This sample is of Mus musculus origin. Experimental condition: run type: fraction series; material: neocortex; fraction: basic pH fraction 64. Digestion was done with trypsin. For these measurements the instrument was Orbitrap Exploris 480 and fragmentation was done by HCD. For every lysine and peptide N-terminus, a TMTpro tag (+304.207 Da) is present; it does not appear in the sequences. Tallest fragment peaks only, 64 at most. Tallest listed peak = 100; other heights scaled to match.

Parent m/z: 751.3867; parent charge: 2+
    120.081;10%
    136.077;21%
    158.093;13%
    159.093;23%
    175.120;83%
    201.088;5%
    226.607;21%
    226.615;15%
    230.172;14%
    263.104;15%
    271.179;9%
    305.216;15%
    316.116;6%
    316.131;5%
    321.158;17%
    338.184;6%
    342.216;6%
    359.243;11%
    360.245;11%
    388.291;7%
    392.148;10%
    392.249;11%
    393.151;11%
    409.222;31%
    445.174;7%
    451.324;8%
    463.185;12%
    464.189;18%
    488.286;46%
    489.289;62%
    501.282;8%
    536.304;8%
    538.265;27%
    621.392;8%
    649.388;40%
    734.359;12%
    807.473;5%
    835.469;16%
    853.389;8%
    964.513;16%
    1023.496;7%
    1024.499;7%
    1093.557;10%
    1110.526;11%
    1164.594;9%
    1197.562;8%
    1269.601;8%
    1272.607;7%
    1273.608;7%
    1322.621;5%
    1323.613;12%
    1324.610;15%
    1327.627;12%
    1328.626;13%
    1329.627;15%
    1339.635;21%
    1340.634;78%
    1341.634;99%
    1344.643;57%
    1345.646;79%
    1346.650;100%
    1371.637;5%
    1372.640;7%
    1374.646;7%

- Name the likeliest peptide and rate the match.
  SSGLWEEAYR
Confidence in the match: firm, 99%

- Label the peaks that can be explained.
  136.077: imm(Y)
158.093: y1-NH3
159.093: imm(W)
175.120: y1
305.216: tag ion
321.158: y2-NH3
338.184: y2
392.249: b1
409.222: y3
445.174: internal WEE
536.304: b3
538.265: y4
621.392: a4
649.388: b4
807.473: a5
835.469: b5
853.389: y6
964.513: b6
1023.496: y8
1024.499: y8 M+1
1093.557: b7
1110.526: y9
1164.594: b8

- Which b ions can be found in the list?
  b1, b3, b4, b5, b6, b7 and b8.

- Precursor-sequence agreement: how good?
  Error in ppm: +3.7 (calculated m/z 751.3840).

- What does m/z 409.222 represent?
  That peak, m/z 409.222, is y3: the last 3 residues (AYR), charge 1+.

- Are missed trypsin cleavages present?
  None were missed.